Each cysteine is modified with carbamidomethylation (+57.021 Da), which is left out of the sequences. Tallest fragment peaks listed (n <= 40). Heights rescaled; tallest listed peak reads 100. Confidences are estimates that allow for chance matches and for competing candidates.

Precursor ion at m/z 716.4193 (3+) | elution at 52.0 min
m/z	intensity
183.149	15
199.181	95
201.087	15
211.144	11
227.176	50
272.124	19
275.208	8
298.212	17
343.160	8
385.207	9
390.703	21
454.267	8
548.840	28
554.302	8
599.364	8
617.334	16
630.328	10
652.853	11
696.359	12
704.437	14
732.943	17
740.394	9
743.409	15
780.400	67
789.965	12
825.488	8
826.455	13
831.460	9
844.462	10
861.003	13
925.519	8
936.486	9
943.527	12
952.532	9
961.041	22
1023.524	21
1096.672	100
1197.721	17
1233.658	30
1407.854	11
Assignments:
mz,ion
275.208,y2
1096.672,y10
548.840,y10(2+)
1197.721,y11
599.364,y11(2+)
1407.854,y13
704.437,y13(2+)
732.943,y14(2+)
789.965,y15(2+)
825.488,y16(2+)
861.003,y17(2+)
925.519,y18(2+)
961.041,y19(2+)
227.176,b2
298.212,b3
740.394,b8
952.532,y19-NH3(2+)
199.181,a2
183.149,int PL-CO
201.087,int AE
211.144,int PL
272.124,int AEA
343.160,int AEAA
385.207,int IAEA
Top hit: IIAEAANGPLTPAADQILLKK
Match probability: 99%
Modified residues: none; Chemical formula: C97H167N25O29; Theoretical neutral mass: 2146.2362 Da; Intensity explained: 66%; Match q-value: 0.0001; Organism: Psylliodes chrysocephalus; Order taken from the database: P9-L10, P12-L19

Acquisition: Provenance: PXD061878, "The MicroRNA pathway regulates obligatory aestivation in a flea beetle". The sample analysed here came from Psylliodes chrysocephalus. The sample: material: whole body, adult females (pool of 4). The protease here was trypsin. How were the spectra acquired? On Q Exactive, using HCD.